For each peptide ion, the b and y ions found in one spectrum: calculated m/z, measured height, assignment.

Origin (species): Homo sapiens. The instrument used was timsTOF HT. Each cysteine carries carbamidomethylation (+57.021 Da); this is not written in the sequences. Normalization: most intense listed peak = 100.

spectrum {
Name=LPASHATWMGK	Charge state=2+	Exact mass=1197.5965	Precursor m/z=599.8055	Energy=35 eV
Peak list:
369.213 : 66 [b4]
521.254 : 49 [y4]
622.302 : 100 [y5]
678.357 : 74 [b7]
830.398 : 71 [y7]
864.436 : 30 [b8]
917.430 : 51 [y8]
988.467 : 82 [y9]
1085.520 : 43 [y10]
}

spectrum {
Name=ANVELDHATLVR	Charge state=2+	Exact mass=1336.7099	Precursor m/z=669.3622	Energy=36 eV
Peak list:
274.187 : 21 [y2]
285.156 : 100 [b3]
387.271 : 81 [y3]
414.198 : 29 [b4]
488.319 : 74 [y4]
527.282 : 20 [b5]
559.356 : 22 [y5]
696.415 : 49 [y6]
779.368 : 32 [b7]
811.442 : 41 [y7]
924.526 : 21 [y8]
1053.569 : 58 [y9]
1064.537 : 18 [b10]
1152.637 : 28 [y10]
}

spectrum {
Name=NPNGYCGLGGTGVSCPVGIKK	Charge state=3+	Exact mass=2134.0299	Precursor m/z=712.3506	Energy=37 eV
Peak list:
321.221 : 100 [y6++]
630.342 : 45 [y13++]
641.434 : 35 [y6]
763.283 : 13 [b7]
801.465 : 23 [y7]
905.453 : 34 [y18++]
1044.587 : 40 [y10]
}

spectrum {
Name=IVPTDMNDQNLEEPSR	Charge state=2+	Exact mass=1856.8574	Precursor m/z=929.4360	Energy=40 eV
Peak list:
359.204 : 100 [y3]
488.246 : 38 [y4]
657.328 : 68 [b6]
730.373 : 52 [y6]
844.416 : 55 [y7]
972.474 : 25 [y8]
1447.612 : 40 [y12]
1499.668 : 38 [b13]
}

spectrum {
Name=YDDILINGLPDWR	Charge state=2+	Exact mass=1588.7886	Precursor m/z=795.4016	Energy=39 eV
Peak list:
361.198 : 57 [y2]
394.124 : 80 [b3]
507.209 : 41 [b4]
573.278 : 62 [y4]
620.293 : 100 [b5]
686.362 : 61 [y5]
743.383 : 48 [y6]
857.426 : 56 [y7]
904.441 : 37 [b8]
970.510 : 48 [y8]
1083.595 : 53 [y9]
1196.679 : 29 [y10]
}

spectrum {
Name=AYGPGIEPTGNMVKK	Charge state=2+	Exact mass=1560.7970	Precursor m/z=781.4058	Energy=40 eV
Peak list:
235.108 : 55 [b2]
275.208 : 27 [y2]
446.203 : 81 [b5]
505.317 : 28 [y4]
559.287 : 36 [b6]
619.360 : 39 [y5]
688.330 : 45 [b7]
777.429 : 47 [y7]
874.482 : 38 [y8]
943.452 : 25 [b10]
1003.524 : 42 [y9]
1116.608 : 64 [y10]
1188.535 : 100 [b12]
1327.704 : 42 [y13]
}

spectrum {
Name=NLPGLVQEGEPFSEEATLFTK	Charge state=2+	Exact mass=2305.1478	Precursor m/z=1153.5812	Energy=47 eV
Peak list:
495.293 : 76 [b5]
594.361 : 100 [b6]
609.361 : 66 [y5]
680.398 : 46 [y6]
851.462 : 73 [b8]
1025.515 : 39 [y9]
1037.526 : 53 [b10]
1584.743 : 39 [y14]
}

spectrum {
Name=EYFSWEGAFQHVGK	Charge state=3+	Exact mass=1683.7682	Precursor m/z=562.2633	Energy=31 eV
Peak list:
293.113 : 60 [b2]
440.262 : 79 [y4]
486.749 : 100 [y9++]
568.320 : 66 [y5]
579.788 : 93 [y10++]
623.304 : 50 [y11++]
715.389 : 63 [y6]
843.447 : 50 [y8]
972.490 : 36 [y9]
1245.601 : 35 [y11]
}

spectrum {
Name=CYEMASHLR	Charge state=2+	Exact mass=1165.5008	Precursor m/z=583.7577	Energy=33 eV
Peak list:
288.203 : 96 [y2]
425.262 : 85 [y3]
453.144 : 33 [b3]
512.294 : 44 [y4]
583.331 : 100 [y5]
714.372 : 81 [y6]
843.414 : 36 [y7]
1006.477 : 44 [y8]
}

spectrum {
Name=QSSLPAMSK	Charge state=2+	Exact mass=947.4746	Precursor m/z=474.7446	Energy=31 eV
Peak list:
234.145 : 82 [y2]
365.185 : 58 [y3]
436.222 : 56 [y4]
533.275 : 100 [y5]
646.359 : 54 [y6]
733.391 : 28 [y7]
820.423 : 42 [y8]
}

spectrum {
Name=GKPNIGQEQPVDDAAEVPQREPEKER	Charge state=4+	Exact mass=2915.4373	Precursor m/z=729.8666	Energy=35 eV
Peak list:
412.717 : 48 [b8++]
476.746 : 77 [b9++]
510.303 : 36 [b5]
525.272 : 52 [b10++]
567.325 : 46 [b6]
634.341 : 72 [y10++]
658.352 : 22 [y5]
695.383 : 79 [b7]
698.863 : 100 [y11++]
734.381 : 26 [y12++]
769.900 : 89 [y13++]
827.413 : 42 [y14++]
884.927 : 58 [y15++]
934.461 : 61 [y16++]
952.485 : 50 [b9]
982.987 : 48 [y17++]
}

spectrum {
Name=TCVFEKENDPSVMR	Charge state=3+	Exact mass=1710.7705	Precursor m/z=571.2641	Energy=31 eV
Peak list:
262.086 : 33 [b2]
295.160 : 13 [y5++]
306.159 : 13 [y2]
352.673 : 12 [y6++]
361.154 : 11 [b3]
405.228 : 7 [y3]
474.216 : 9 [y8++]
492.260 : 19 [y4]
508.222 : 9 [b4]
538.264 : 27 [y9++]
562.240 : 11 [b9++]
589.313 : 100 [y5]
602.785 : 18 [y10++]
637.265 : 4 [b5]
676.319 : 31 [y11++]
704.340 : 15 [y6]
725.853 : 25 [y12++]
765.360 : 7 [b6]
805.869 : 8 [y13++]
818.383 : 3 [y7]
894.403 : 8 [b7]
947.425 : 10 [y8]
1075.520 : 10 [y9]
1123.472 : 5 [b9]
1204.563 : 5 [y10]
}

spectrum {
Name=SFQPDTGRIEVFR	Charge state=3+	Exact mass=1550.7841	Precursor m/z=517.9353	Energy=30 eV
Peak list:
421.256 : 19 [y3]
438.756 : 52 [y7++]
489.280 : 77 [y8++]
546.793 : 73 [y9++]
550.298 : 35 [y4]
595.320 : 100 [y10++]
659.349 : 98 [y11++]
}